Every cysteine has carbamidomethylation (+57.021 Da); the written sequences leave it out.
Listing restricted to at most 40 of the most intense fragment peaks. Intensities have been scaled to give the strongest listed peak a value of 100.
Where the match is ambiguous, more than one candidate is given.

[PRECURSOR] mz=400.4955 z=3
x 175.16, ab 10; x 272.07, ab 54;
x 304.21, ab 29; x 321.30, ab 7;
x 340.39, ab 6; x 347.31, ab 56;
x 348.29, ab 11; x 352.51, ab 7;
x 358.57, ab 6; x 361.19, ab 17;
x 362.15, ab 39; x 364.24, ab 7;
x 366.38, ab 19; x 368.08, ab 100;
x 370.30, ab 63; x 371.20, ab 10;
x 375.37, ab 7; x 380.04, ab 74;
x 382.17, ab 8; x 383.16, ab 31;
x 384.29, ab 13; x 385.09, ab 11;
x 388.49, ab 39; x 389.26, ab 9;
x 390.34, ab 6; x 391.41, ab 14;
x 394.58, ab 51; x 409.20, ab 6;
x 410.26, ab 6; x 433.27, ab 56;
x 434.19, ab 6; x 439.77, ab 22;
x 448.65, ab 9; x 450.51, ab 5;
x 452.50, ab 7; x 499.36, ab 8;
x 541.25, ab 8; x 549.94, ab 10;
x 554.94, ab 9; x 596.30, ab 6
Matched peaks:
175.16	y1 +R
304.21	y2 +E
433.27	y3 +E
596.30	y4 +Y
347.31	y5++ +P
499.36	y7++ +HS(ph)
549.94	y8++ +T
340.39	b3 +TTH
448.65	b7++
450.51	y7-H3PO4++
409.20	b4-H3PO4
439.77	b7-H2O++
368.08	precursor-H3PO4+++
394.58	precursor-H2O+++
434.19	y3 isotope
Proposed peptides: {"TTHS(ph)PYEER": 0.85, "TT(ph)HSPYEER": 0.05, "T(ph)THSPYEER": 0.05}
Formula: C47H71N14O21P
Theoretical neutral mass: 1198.4656 Da
Mass error: -0.8 ppm
Intensity explained: 44%
Source protein: Putative RNA-binding protein 15B (Rbm15b, Q6PHZ5)
Location: 603-611
Protein's organism: Mus musculus
Measured neutral mass: 1198.465 Da

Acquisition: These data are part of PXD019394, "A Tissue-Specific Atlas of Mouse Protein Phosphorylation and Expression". The sample material stems from Mus musculus. Experimental condition: run type: fraction series; material: testis; extract: phosphopeptides, SCX-IMAC enrichment; fraction: 10. Protein digestion was performed with trypsin. Acquired on LTQ Orbitrap with CID. Fragment masses are of low resolution, good to about 0.5 m/z.